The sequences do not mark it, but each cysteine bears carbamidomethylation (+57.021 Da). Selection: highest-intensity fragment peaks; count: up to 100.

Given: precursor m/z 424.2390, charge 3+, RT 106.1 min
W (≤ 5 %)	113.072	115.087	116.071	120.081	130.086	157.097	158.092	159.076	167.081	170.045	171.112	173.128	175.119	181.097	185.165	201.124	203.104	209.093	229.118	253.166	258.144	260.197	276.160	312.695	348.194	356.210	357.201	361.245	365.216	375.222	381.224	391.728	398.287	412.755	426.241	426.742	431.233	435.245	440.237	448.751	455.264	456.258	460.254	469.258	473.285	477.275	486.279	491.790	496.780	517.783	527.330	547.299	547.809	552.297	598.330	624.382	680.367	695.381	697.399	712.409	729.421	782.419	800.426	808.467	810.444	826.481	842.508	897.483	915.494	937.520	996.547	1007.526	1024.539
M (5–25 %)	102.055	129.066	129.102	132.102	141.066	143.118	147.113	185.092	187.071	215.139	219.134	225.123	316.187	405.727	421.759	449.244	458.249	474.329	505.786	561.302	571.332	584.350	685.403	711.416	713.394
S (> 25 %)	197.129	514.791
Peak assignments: y1 at 132.102, y2 at 219.134, y3 at 316.187, y6 at 729.421, y6 2+ at 365.216, y7 at 842.508, y7 2+ at 421.759, y8 2+ at 486.279, y9 2+ at 514.791, y10 2+ at 571.332, y10 3+ at 381.224, b7 at 826.481, y2-H2O at 201.124, y6-H2O at 711.416, y6-H2O 2+ at 356.210, y7-H2O 2+ at 412.755, y8-H2O 2+ at 477.275, y9-H2O 2+ at 505.786, b2-H2O at 225.123, b6-H2O at 680.367, b7-H2O at 808.467, b8-H2O 2+ at 469.258, b9-H2O 2+ at 517.783, b10-H2O 2+ at 561.302, a1 at 102.055, a2 at 215.139, int(LG-CO) at 143.118, int(PS-CO) at 157.097, int(GE-CO) at 159.076, int(PS-H2O) at 167.081, int(LG) at 171.112, int(PS) at 185.092, int(GE) at 187.071, int(KE) at 258.144, int(LRK) at 398.287, int(GELR) at 456.258, int(ELRK) at 527.330
Best hit: ELGELRKEPSL
Confidence: 0.99
Close rivals: nothing close
Modified residues: none
Theoretical neutral mass: 1269.6929 Da
Cleavages seen: 9 of 10
Source protein: Tumor-associated calcium signal transducer 2 (TACSTD2, P09758)
Location: 313-323
Species: Homo sapiens
Observed mass: 1269.695 Da

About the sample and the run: Taxonomy: Homo sapiens. These are HCD spectra.